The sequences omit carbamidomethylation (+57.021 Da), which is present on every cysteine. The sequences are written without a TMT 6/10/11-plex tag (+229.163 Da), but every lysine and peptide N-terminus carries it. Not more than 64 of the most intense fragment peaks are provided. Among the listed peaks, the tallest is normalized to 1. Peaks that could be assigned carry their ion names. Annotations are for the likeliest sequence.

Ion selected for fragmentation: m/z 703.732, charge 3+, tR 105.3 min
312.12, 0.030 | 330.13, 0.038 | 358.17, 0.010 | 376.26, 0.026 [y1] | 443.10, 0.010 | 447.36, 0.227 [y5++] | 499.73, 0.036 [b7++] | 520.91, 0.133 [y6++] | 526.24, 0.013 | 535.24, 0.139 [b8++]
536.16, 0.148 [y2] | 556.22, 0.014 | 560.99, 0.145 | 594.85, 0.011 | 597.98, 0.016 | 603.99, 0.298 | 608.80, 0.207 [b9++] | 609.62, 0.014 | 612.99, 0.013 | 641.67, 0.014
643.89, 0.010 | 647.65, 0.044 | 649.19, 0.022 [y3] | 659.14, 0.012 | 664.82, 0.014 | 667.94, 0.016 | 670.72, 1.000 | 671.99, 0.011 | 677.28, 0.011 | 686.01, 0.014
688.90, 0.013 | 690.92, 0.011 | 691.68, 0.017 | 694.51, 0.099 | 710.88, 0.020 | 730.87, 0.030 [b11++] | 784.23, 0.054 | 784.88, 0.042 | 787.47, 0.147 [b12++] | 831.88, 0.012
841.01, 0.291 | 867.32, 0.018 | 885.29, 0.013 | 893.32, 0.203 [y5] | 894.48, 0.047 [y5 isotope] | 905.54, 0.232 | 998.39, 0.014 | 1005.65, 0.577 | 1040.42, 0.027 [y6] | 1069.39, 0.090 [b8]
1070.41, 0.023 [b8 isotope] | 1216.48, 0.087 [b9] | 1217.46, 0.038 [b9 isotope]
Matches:
#1 LLEQN(+0.98)GLAFPFICK (prob. 95%)
Mods: deamidation on N5; Chemical formula: C93[13C]8H159N19[15N]2O25S; Theoretical neutral mass: 2108.1746 Da; Matched intensity: 34%; Species: Mus musculus; Neutral mass: 2108.174 Da; Stretches of unproven order: L1-L7, P10-F11

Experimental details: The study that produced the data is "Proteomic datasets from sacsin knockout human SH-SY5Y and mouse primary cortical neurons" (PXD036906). Biological source: Mus musculus. The digestion used trypsin. The fragmentation method was CID. Fragment m/z values are accurate only to about 0.5.